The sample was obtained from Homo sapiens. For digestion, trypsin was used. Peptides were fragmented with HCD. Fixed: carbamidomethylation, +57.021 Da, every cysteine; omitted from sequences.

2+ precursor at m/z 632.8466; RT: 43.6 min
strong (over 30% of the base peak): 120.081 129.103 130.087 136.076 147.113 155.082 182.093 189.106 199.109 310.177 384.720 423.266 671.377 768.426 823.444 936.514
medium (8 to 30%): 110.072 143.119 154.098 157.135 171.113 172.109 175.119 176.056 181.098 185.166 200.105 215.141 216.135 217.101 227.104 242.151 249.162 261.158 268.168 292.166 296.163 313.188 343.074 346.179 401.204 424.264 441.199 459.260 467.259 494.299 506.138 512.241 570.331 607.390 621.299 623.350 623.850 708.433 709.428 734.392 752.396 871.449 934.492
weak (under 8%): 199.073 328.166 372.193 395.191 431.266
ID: QALQDTLALYK selected as M+1
Estimated confidence: 85%
Lower-ranked matches: QALQ(+0.98)DTLALYK (5%)
PTMs: none | Molecular formula: C57H94N14O18 | Share of listed intensity explained: 48% | Species: Homo sapiens | Measured neutral mass: 1263.679 Da (M+1 peak) | Residues whose order the peaks leave open: Q1-A2, Q4-D5
Peak annotations for the leading candidate: y1-H2O (129.10); y1-NH3 (130.09); imm(Y) (136.08); y1 (147.11); a2 (172.11); b2-H2O (182.09); b2 (200.11); TL internal (215.14); LQ internal (242.15); y2-H2O (292.17); b3-NH3 (296.16); y2 (310.18); b3 (313.19); DTLA internal (401.20); y3 (423.27); y8-H2O++ (467.26); y4 (494.30); y5 (607.39); parent-H2O++ (623.35); parent-H2O++ isotope (623.85); y6 (708.43); b7-H2O (752.40); y8-NH3 (934.49); b9-H2O (936.51)